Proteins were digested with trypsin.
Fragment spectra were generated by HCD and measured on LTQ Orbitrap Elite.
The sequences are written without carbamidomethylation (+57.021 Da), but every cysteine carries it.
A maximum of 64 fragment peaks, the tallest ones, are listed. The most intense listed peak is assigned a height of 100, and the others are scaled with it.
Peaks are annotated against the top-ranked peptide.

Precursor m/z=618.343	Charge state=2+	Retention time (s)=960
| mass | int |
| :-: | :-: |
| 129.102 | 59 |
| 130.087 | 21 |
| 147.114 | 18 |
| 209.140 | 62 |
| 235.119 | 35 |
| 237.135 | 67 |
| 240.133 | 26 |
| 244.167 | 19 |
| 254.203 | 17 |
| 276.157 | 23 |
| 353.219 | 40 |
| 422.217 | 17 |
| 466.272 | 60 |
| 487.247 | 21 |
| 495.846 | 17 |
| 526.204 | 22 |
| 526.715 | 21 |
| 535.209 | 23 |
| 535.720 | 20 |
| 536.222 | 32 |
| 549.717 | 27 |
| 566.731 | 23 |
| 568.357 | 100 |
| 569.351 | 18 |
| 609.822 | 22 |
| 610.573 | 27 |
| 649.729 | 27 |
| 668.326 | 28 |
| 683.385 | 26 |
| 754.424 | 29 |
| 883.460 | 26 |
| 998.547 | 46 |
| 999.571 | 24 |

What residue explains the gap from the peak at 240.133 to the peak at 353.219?
That is a gap of 113.086, so it matches leucine or isoleucine (L/I) (residue mass 113.084).

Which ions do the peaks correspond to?
147.11 (y1 +K); 244.17 (y2 +P); 568.36 (y5 +PAR); 683.39 (y6 +D); 754.42 (y7 +A); 883.46 (y8 +E); 240.13 (b2 +[Gln->pyro-Glu]-QK); 353.22 (b3 +L); 668.33 (b6 +EAD); 129.10 (y1-18); 130.09 (y1-17); 609.82 (precursor-17^2)

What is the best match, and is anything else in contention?
[Gln->pyro-Glu]-QKLEADPARPK
How sure: almost certain